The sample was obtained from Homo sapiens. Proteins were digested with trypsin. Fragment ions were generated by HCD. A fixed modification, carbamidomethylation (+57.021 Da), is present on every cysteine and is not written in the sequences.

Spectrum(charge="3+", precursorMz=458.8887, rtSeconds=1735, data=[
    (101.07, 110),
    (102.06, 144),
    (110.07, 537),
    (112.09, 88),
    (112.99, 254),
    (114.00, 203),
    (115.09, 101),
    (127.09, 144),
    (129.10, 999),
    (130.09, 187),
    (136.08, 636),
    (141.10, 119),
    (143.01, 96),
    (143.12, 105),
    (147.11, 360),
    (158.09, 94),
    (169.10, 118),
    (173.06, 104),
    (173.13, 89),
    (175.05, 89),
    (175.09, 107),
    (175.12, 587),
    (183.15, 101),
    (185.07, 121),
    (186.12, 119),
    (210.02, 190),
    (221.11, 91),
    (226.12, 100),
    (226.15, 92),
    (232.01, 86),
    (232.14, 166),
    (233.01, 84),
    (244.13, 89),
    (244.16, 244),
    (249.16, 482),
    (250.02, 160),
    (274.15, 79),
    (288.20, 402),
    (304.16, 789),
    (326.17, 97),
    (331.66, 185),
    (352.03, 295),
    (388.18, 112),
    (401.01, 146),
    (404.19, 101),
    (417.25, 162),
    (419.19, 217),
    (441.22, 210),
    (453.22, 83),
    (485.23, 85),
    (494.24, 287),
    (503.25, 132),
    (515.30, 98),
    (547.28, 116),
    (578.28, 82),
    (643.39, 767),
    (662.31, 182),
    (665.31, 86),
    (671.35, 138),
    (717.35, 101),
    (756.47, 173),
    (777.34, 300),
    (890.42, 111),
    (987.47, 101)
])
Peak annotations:
mz,ion
175.12,y1+
304.16,y2+
419.19,y3+
547.28,y4+
274.15,y4++
662.31,y5+
331.66,y5++
777.34,y6+
890.42,y7+
987.47,y8+
494.24,y8++
244.13,b2+
388.18,b4+
485.23,b5+
158.09,y1-NH3+
226.12,b2-H2O+
453.22,parent-NH3+++
326.17,PLD internal
102.06,E immonium
112.09,R-NH3 immonium
Peptide call: KDGSPLDDKDER
Assignment confidence: almost certain
Elemental formula: C55H91N17O24
Calculated mass: 1373.6423 Da
Mass error: +1.4 ppm
Bonds covered: 9 of 11
Taxon: Homo sapiens
Order not shown by the fragments: K1-D2, G3-S4